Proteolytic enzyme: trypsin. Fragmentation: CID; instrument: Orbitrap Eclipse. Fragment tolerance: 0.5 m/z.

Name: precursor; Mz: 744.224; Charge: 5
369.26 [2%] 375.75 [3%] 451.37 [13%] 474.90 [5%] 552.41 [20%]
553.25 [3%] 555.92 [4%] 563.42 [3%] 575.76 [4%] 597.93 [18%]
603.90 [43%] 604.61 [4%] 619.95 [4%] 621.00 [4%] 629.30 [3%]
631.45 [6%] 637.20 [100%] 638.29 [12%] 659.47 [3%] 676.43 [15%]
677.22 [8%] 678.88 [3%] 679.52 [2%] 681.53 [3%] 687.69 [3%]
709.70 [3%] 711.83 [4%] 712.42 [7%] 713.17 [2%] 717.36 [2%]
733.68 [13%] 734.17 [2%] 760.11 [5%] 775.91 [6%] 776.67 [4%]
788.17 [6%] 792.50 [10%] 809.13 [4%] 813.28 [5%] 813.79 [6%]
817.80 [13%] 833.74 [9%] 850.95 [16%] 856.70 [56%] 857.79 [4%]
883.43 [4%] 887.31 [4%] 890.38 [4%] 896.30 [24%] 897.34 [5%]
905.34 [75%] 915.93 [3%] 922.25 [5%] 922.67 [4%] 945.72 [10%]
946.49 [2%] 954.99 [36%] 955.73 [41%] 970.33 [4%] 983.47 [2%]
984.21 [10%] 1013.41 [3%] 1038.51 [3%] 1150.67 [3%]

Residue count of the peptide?
Number of residues: 22.

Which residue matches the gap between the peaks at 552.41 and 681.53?
gap=129.12; residue=glutamate (E); residue mass=129.04

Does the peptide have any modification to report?
Yes. To be listed: a TMTpro tag on the N-terminus, a TMTpro tag on K1, a TMTpro tag on K14 and a TMTpro tag on K22.

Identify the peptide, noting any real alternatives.
[TMTpro]-K[TMTpro]PYQLIAQDNEPEK[TMTpro]PVADSETK[TMTpro] (confidence 99%)

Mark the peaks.
y1 451.37, y2 552.41, y2 13C 553.25, y11-H2O^3 597.93, y11^3 603.90, b6^2 676.43, y3 681.53, b9^2 833.74, b14^3 or y10^2 856.70, y5 883.43, y11-H2O^2 896.30, y11^2 905.34, b17^3 945.72, b11^2 954.99, b18^3 984.21, y8 1150.67

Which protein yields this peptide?
Excitatory amino acid transporter 1 (Slc1a3, P56564), residues 521 to 542.

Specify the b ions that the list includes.
b6, b9, b11, b17 and b18.

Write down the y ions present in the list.
y1, y2, y3, y5, y8 and y11.

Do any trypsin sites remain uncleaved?
Missed cleavages: none.